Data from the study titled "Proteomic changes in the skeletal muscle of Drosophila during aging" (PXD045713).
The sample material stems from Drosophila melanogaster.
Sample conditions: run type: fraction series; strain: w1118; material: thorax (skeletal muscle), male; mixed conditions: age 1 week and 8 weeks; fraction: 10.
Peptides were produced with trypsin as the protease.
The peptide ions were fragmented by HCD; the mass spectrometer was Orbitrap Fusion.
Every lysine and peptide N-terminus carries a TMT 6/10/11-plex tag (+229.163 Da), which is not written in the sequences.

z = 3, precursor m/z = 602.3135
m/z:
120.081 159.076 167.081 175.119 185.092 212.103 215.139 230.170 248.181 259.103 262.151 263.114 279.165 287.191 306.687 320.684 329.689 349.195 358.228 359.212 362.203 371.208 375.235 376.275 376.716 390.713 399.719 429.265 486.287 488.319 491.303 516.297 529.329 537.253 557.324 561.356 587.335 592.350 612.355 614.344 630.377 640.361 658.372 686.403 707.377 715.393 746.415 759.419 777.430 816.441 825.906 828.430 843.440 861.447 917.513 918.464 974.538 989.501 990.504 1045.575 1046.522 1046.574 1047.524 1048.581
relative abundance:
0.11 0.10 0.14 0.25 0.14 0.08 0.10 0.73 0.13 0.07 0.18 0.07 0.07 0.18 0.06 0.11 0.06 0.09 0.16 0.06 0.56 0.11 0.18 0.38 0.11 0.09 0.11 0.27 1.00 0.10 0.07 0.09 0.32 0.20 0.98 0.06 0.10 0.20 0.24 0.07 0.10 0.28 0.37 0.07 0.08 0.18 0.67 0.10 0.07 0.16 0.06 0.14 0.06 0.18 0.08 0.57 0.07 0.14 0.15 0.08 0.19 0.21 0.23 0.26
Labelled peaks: 175.12 (y1) | 262.15 (y2) | 375.24 (y3) | 488.32 (y4) | 746.42 (y7) | 861.45 (y8) | 918.46 (y9) | 989.50 (y10) | 1046.52 (y11) | 287.19 (b1) | 358.23 (b2) | 429.27 (b3) | 486.29 (b4) | 557.32 (b5) | 658.37 (b6) | 759.42 (b7) | 816.44 (b8) | 640.36 (b6-H2O) | 529.33 (a5) | 630.38 (a6) | 159.08 (internal TG) | 259.10 (internal SGN) | 230.17 (intact tag) | 990.50 (y10 M+1) | 1047.52 (y11 M+1)
Best hit: GAAGATTGAGDSGNLLSR
Assignment confidence: 0.90
PTMs: only the fixed ones; Calculated monoisotopic mass: 1803.9278 Da; Explained intensity: 61%; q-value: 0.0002
Likely co-fragmented peptide: GPIDTDK/2 at m/z 602.35, with 376.28 (y1) | 491.30 (y2) | 592.35 (y3) | 612.36 (b4) | 707.38 (y4) | 828.43 (b6) | 917.51 (y6)